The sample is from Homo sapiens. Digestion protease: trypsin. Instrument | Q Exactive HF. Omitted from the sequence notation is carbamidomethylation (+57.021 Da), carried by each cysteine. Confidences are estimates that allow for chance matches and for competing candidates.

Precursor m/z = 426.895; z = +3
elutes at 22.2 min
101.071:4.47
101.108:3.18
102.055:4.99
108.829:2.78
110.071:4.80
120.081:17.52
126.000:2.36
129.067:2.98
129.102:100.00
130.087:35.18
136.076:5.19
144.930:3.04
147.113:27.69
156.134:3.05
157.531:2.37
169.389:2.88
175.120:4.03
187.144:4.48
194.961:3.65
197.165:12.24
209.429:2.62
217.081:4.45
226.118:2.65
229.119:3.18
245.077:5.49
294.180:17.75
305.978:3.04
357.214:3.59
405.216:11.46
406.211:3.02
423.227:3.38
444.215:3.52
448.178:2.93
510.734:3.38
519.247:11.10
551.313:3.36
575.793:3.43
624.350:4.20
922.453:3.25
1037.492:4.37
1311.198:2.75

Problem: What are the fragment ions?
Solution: 147.113 is y1; 294.180 is y2; 423.227 is y3; 551.313 is y4; 922.453 is y7; 1037.492 is y8; 519.247 is y8^2; 575.793 is y9^2; 357.214 is b3; 129.102 is y1-H2O; 130.087 is y1-NH3; 405.216 is y3-H2O; 510.734 is y8-NH3^2; 101.108 is a1; 217.081 is internal DE-CO; 229.119 is internal ID; 245.077 is internal DE; 101.071 is imm. Q; 102.055 is imm. E; 120.081 is imm. F

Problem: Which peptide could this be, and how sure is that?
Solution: KIDEQNKEFK
Probability correct: 99%

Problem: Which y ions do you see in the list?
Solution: y1, y2, y3, y4, y7, y8 and y9.

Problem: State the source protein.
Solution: Unconventional myosin-Vb (MYO5B, Q9ULV0), residues 933 to 942.

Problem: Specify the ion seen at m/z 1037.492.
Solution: m/z 1037.492 is due to y8, that is, the last 8 residues (DEQNKEFK), charge 1+.

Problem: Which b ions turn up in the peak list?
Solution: b3.